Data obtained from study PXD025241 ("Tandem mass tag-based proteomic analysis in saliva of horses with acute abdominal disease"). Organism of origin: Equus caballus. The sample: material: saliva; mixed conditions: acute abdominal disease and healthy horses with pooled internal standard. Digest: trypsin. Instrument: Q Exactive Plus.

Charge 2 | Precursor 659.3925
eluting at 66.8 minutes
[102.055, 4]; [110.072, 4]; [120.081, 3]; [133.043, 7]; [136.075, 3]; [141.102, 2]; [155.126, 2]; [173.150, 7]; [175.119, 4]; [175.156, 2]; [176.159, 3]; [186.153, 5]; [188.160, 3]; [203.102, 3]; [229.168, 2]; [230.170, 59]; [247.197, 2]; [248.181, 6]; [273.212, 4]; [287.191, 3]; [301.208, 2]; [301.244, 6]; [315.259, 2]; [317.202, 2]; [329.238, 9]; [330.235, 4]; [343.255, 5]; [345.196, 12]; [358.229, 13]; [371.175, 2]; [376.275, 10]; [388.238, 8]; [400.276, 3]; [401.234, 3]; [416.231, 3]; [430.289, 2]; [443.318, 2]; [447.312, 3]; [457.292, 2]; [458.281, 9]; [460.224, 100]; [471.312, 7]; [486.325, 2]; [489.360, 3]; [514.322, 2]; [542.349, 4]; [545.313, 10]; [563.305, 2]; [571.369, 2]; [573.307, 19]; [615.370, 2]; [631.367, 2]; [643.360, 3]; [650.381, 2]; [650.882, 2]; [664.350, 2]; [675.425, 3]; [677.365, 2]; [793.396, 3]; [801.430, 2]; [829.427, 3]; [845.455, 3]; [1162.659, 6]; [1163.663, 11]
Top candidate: [TMT6plex]-GNLEGELK[TMT6plex]
Confidence in the match: favoured
Next best: none
Labelled peaks: imm. E = 102.06, whole tag = 230.17, b1 = 287.19, y1 = 376.28, b2 = 401.23, a3 = 486.33, y2 = 489.36, b3 = 514.32, a4 = 615.37, b4 = 643.36, precursor-H2O(2+) = 650.38, precursor-NH3(2+) = 650.88, y4 = 675.43, a6 = 801.43, b6 = 829.43